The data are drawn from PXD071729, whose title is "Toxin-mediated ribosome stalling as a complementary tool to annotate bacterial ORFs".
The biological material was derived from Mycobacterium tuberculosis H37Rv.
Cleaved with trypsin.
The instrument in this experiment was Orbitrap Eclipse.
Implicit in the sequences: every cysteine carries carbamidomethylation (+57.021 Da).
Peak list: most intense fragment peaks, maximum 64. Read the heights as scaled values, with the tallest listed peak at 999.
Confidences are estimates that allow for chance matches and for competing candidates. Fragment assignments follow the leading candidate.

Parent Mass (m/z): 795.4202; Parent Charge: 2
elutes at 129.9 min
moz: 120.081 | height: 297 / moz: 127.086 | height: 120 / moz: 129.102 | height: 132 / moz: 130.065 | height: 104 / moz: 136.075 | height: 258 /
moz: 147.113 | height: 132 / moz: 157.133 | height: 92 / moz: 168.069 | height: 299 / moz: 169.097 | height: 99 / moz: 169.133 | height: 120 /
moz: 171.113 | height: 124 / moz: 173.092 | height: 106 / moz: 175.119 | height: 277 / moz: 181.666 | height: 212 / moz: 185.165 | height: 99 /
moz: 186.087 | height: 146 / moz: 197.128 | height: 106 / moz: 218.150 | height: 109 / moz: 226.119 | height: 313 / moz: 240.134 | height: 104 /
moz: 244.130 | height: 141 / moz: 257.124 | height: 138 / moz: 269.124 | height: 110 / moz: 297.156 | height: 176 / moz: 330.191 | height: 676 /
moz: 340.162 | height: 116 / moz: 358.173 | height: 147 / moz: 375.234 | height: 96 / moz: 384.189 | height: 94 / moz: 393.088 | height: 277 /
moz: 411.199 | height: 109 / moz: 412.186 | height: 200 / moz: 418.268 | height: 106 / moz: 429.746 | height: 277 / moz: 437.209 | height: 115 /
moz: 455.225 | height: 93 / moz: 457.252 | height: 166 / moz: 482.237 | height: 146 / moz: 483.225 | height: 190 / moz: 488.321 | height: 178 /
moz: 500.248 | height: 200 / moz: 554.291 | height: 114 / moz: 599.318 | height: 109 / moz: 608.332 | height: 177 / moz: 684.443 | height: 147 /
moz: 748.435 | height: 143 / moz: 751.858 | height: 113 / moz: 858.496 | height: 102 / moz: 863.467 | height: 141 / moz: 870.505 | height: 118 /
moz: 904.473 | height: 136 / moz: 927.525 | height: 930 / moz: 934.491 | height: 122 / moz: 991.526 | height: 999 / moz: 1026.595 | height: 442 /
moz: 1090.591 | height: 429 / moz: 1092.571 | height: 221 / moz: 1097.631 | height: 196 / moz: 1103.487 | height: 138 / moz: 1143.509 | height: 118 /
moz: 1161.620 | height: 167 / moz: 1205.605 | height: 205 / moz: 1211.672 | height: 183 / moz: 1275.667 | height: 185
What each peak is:
y1 +R: 175.12
y3 +SL: 375.23
y4 +I: 488.32
y6 +LM[+15.9949]: 748.44
y7 +D: 863.47
y8 +A: 934.49
y9 +G: 991.53
y10 +V: 1090.59
y11 +A: 1161.62
y12 +N: 1275.67
b3 +AAT: 244.13
b6 +ANA: 500.25
b7 +V: 599.32
y6-CH4SO: 684.44
y8-CH4SO: 870.51
y9-CH4SO: 927.53
y10-CH4SO: 1026.60
y11-CH4SO: 1097.63
y12-CH4SO: 1211.67
b3-H2O: 226.12
b4-H2O: 297.16
b5-H2O: 411.20
b5-NH3: 412.19
b6-H2O: 482.24
b6-NH3: 483.23
int ANA: 257.12
int ATAN: 358.17
Plausible peptides:
- AATANAVGADLM[+15.9949]ISLR [confident]
Molecular formula: C66H116N20O23S
Calculated mass: 1588.8243 Da
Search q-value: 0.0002
From protein: N-acetylmuramoyl-L-alanine amidase CwlM (cwlM, L7N653)
Observed mass: 1588.826 Da